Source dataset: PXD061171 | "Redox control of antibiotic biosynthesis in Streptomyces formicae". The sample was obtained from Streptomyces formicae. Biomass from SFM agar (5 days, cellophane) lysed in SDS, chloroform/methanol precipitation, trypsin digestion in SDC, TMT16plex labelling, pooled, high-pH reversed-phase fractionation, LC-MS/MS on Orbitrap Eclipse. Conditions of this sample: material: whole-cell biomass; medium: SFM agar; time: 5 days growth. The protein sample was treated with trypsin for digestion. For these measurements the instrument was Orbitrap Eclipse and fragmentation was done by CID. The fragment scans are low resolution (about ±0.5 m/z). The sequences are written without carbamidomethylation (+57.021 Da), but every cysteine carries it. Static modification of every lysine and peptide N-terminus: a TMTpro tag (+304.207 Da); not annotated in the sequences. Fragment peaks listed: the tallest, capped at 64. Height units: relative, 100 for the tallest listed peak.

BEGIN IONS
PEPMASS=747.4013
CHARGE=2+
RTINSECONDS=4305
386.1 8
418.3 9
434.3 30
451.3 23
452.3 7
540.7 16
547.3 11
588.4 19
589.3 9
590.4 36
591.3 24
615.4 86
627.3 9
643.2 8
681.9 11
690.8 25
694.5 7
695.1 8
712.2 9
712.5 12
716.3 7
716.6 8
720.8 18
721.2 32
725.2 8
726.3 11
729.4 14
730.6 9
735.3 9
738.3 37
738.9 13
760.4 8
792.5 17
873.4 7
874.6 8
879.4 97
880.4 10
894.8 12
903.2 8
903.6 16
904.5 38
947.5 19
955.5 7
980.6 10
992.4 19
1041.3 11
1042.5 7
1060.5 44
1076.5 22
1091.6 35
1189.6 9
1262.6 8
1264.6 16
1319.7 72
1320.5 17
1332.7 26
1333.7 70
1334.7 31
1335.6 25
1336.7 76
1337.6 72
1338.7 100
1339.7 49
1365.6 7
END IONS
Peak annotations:
386.1  y3-NH3
434.3  b1
547.3  b2
615.4  y5
712.5  y6-H2O
738.3  precursor-H2O++
873.4  y7-NH3
879.4  b5
880.4  b5 isotope
947.5  y8
992.4  b6
1060.5  y9
1091.6  b7
1319.7  b9
1320.5  b9 isotope
ID: ELGCDLVLDR, probability 0.99
PTMs: only the fixed ones | Monoisotopic mass: 1492.7880 Da | Share of listed intensity explained: 33% | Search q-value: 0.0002 | Protein: Putative oxidoreductase (KY5_0788c, A0A291Q2T8) | Species: Streptomyces formicae | Neutral mass: 1492.788 Da